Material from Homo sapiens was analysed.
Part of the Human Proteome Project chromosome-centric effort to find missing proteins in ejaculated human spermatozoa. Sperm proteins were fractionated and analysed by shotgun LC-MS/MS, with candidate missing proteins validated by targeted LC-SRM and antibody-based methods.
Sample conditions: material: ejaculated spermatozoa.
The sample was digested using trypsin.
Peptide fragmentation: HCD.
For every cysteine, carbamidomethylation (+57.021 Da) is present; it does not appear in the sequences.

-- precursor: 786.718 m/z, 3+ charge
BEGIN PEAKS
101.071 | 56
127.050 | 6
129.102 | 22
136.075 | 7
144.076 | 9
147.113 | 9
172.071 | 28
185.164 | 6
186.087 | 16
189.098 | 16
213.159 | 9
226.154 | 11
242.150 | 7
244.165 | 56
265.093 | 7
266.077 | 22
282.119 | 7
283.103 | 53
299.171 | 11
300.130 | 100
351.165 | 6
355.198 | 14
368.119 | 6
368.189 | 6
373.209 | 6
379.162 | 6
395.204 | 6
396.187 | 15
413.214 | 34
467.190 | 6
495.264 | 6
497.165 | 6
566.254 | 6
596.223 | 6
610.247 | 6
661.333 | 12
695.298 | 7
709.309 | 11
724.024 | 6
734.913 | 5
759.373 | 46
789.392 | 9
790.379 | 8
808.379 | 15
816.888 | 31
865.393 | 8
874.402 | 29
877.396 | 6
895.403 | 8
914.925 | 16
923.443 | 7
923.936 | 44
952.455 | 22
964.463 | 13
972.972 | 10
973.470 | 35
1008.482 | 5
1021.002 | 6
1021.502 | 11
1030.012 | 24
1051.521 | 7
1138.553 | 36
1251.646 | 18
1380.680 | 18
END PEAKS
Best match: NGQLVVDN(deam)HEISVYQCKEPK, firm, 99%
Mods: deamidation on N8 | Calculated mass: 2357.1322 Da | Bond coverage: 17 of 19 | Observed mass: 2357.132 Da | Order not fixed by the main ion series: N1-G2, C16-K17
Assigned peaks:
Q immonium 101.071
y1-H2O+ 129.102
Y immonium 136.075
a2+ 144.076
y1+ 147.113
b2+ 172.071
internal LV-CO 185.164
internal GQ 186.087
internal LV 213.159
y2-H2O+ 226.154
y4-H2O++ 242.150
y2+ 244.165
b3-H2O+ 282.119
b3-NH3+ 283.103
internal GQL 299.171
b3+ 300.130
y3-H2O+ 355.198
internal DN(deam)H 368.119
y3+ 373.209
y6++ 395.204
b4-NH3+ 396.187
b4+ 413.214
internal VDN(deam)H 467.190
internal DN(deam)HE 497.165
y5+ 661.333
y12++ 759.373
y6+ 789.392
y13-NH3++ 808.379
y13++ 816.888
y14-H2O++ 865.393
y14++ 874.402
y15-H2O++ 914.925
y15++ 923.936
y7+ 952.455
y16-H2O++ 964.463
y16++ 973.470
y17-H2O++ 1021.002
y17-NH3++ 1021.502
y17++ 1030.012
y8+ 1051.521
y9+ 1138.553
y10+ 1251.646
y11+ 1380.680